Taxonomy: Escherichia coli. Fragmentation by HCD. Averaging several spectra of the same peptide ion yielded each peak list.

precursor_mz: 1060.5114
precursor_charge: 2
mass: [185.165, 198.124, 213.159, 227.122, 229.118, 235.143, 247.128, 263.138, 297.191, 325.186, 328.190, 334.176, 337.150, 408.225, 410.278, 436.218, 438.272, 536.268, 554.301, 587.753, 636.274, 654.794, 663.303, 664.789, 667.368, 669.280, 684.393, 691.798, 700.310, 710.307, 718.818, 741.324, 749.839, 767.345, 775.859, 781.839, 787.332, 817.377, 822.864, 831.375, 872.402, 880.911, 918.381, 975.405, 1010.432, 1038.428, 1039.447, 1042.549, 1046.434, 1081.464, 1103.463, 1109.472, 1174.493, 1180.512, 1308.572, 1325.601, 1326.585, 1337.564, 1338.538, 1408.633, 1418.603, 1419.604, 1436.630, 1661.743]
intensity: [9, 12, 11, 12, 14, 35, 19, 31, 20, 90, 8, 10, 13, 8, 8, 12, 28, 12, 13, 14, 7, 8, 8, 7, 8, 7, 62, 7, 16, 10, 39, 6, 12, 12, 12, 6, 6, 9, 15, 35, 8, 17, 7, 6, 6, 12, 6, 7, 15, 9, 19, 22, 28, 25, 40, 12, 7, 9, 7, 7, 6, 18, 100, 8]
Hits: {"VYAG[+15.9949]NEHNHAAQQPQVLDI": "very strong, 99%"}
Theoretical neutral mass: 2119.0083 Da | Backbone bonds with an ion: 11 of 18
Annotated peaks: 185.17 = int. VL-CO | 213.16 = int. VL | 229.12 = y2-H2O | 235.14 = a2 | 247.13 = y2 | 263.14 = b2 | 325.19 = int. PQV | 328.19 = int. VLD | 334.18 = b3 | 438.27 = int. PQVL | 654.79 = b12++ | 684.39 = y6 | 710.31 = b13-NH3++ | 718.82 = b13++ | 767.35 = b14++ | 787.33 = b7 | 822.86 = b15-NH3++ | 831.38 = b15++ | 872.40 = b16-NH3++ | 880.91 = b16++ | 1109.47 = b10 | 1180.51 = b11 | 1308.57 = b12 | 1408.63 = a13 | 1419.60 = b13-NH3 | 1436.63 = b13 | 1661.74 = b15